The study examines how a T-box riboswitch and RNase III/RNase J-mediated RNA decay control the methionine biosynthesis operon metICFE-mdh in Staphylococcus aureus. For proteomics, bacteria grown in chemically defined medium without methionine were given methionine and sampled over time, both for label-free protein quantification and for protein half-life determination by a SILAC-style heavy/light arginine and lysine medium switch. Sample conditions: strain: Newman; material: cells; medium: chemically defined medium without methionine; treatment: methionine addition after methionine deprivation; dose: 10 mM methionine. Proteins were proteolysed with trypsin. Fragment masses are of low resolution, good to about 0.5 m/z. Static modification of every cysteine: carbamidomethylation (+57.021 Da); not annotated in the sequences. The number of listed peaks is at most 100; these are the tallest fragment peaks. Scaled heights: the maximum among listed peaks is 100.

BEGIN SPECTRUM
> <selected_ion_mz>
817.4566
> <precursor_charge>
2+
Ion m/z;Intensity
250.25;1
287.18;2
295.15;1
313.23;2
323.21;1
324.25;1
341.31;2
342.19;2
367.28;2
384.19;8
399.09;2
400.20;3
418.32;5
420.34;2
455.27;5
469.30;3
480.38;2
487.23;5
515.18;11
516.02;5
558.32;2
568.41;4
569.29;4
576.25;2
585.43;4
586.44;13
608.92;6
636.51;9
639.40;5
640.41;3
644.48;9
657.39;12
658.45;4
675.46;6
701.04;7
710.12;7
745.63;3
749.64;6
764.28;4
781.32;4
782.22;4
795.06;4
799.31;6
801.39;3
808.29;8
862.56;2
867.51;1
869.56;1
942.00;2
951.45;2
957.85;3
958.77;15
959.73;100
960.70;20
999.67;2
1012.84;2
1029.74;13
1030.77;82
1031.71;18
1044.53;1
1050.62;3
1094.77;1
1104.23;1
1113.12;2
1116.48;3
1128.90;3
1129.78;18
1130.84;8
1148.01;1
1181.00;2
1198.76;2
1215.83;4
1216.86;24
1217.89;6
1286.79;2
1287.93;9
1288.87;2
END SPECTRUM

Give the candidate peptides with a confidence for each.
SGAMASVAPIISEVK[Label:13C(6)15N(2)]R[Label:13C(6)15N(4)]
Probability correct: 0.99

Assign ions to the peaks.
420.34,y3
636.51,y5
749.64,y6
862.56,y7
959.73,y8
480.38,y8(2+)
1030.77,y9
1129.78,y10
1216.86,y11
1287.93,y12
644.48,y12(2+)
710.12,y13(2+)
745.63,y14(2+)
418.32,b5
675.46,b8
400.20,b5-H2O
487.23,b6-H2O
586.44,b7-H2O
657.39,b8-H2O
867.51,b10-H2O
808.29,p-H2O(2+)
960.70,y8 isotope
1031.71,y9 isotope
1130.84,y10 isotope
1217.89,y11 isotope
1288.87,y12 isotope

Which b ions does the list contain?
b5 and b8.